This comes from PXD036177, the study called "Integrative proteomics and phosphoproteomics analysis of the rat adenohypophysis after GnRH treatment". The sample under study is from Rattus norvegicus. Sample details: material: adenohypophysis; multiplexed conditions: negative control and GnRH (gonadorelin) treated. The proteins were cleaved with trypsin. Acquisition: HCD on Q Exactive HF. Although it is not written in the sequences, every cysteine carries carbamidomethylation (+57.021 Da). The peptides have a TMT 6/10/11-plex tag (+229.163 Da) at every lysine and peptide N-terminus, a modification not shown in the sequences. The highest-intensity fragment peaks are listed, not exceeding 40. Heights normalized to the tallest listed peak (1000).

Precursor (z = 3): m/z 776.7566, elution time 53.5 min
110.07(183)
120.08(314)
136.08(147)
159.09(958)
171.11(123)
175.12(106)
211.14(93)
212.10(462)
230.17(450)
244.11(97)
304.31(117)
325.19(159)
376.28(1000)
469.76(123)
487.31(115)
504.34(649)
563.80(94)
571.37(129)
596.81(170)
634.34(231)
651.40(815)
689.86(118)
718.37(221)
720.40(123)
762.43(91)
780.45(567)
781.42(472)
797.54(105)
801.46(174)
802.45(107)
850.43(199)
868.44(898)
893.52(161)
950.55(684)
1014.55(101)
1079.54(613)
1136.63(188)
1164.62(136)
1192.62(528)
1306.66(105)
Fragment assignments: {"y1": 376.28, "y2": 504.34, "y3": 651.40, "y4": 780.45, "y5": 893.52, "y6": 950.55, "y7": 1136.63, "b3": 634.34, "b5": 868.44, "b7": 1079.54, "b8": 1192.62, "y2-NH3": 487.31, "y4-H2O": 762.43, "b5-H2O": 850.43, "precursor++": 1164.62, "int(GL)": 171.11, "int(PN)": 212.10, "int(WG)": 244.11, "int(PNL)": 325.19, "Imm-F": 120.08, "Imm-W": 159.09, "intact tag": 230.17}
Assignment: FQEFSPNLWGLEFQK
Probability: 99%
Monoisotopic mass: 2327.2356 Da | Precursor mass error: +5.3 ppm | Share of listed intensity explained: 78% | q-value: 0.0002 | Protein match: Ephrin-B2 (Efnb2, A6IWT6) | Measured neutral mass: 2327.248 Da | Order taken from the database: F1-E3, F4-S5, P6-N7